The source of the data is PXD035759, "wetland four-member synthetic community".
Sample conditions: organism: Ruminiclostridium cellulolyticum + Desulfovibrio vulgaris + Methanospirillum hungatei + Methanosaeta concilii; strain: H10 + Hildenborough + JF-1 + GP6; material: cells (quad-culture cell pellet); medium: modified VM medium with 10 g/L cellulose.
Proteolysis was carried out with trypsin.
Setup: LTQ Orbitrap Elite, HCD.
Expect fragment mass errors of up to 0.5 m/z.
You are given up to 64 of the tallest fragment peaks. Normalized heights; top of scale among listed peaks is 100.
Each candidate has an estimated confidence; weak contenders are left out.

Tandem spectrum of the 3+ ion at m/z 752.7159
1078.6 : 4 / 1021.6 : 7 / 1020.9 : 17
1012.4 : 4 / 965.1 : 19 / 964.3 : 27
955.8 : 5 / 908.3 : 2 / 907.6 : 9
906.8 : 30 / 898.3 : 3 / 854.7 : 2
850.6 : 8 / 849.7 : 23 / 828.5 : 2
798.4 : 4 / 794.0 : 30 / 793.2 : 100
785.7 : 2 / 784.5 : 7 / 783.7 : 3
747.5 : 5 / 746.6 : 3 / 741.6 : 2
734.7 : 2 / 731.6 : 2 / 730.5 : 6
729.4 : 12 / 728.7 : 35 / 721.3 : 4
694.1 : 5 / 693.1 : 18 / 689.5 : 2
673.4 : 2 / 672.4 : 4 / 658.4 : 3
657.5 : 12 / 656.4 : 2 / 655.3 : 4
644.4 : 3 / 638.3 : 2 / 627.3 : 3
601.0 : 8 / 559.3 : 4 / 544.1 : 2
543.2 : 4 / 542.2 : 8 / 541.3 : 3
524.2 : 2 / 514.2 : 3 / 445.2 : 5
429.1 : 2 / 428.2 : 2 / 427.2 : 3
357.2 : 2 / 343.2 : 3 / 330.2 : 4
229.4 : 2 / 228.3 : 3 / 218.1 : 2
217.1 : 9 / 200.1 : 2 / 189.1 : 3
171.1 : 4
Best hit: TDLDNIEAAINQRIQNAGGSR (confidence 99%)
Modified residues: none
Chemical formula: C91H154N32O35
Theoretical neutral mass: 2255.1254 Da
Mass error: +0.2 ppm
Cleavages seen: 10 of 20
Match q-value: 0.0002
Order not fixed by the main ion series: T1-D2, N11-I14, Q15-R21
Marked peaks:
y(7): 689.5
y(11)^2: 601.0
y(12)^2: 657.5
y(13)^2: 693.1
y(14)^2: 728.7
y(15)^2: 793.2
y(16)^2: 849.7
y(17)^2: 906.8
y(18)^2: 964.3
y(19)^2: 1020.9
b(2): 217.1
b(3): 330.2
b(4): 445.2
b(5): 559.3
b(6): 672.4
y(5)-H2O: 429.1
b(4)-H2O: 427.2
b(5)-H2O: 541.3
b(5)-NH3: 542.2
b(6)-NH3: 655.3
b(6)-NH3 13C: 656.4
b(6) 13C: 673.4